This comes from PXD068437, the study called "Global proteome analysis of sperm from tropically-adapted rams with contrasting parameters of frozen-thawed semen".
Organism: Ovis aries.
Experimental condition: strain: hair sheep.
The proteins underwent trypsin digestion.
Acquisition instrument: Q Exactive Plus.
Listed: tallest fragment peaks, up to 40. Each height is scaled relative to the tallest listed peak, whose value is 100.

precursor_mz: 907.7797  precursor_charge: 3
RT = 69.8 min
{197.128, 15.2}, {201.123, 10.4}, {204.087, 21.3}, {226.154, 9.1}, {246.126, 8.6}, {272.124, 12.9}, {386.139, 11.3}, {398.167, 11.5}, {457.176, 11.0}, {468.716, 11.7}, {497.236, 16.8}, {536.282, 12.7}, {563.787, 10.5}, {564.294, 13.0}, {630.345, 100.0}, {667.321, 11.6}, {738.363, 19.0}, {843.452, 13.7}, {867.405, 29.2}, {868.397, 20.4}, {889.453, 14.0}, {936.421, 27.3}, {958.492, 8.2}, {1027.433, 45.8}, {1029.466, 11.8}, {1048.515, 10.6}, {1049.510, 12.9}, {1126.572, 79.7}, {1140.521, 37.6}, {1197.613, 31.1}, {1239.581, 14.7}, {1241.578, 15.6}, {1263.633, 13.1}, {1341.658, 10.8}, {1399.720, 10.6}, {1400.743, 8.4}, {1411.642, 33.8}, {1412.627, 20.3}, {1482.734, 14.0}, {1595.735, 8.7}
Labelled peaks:
- 197.128: VP internal
- 226.154: PK internal
- 272.124: VGD internal
- 398.167: PADN internal
- 497.236: PADNV internal
- 536.282: b5
- 563.787: y10²⁺
- 564.294: y10²⁺ M+1
- 630.345: y5
- 667.321: b6
- 738.363: b7
- 843.452: y7
- 867.405: b8
- 958.492: y8
- 1027.433: b9
- 1126.572: y10
- 1140.521: b10
- 1197.613: y11
- 1239.581: b11
- 1411.642: b13
- 1482.734: y14
- 1595.735: b15
Top hit: ALVHDMAEC[Carbamidomethyl]IVGDIAPADNVPKEEK
Assignment confidence: 0.99
Modified residues: carbamidomethylation on C9
Monoisotopic mass: 2720.3150 Da
Cleavages seen: 13 of 24
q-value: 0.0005
Precursor neutral mass: 2720.317 Da
Specificity: one end was not made by the enzyme
Order taken from the database: A1-D5, G12-D13, P16-A17, N19-V20, P21-K25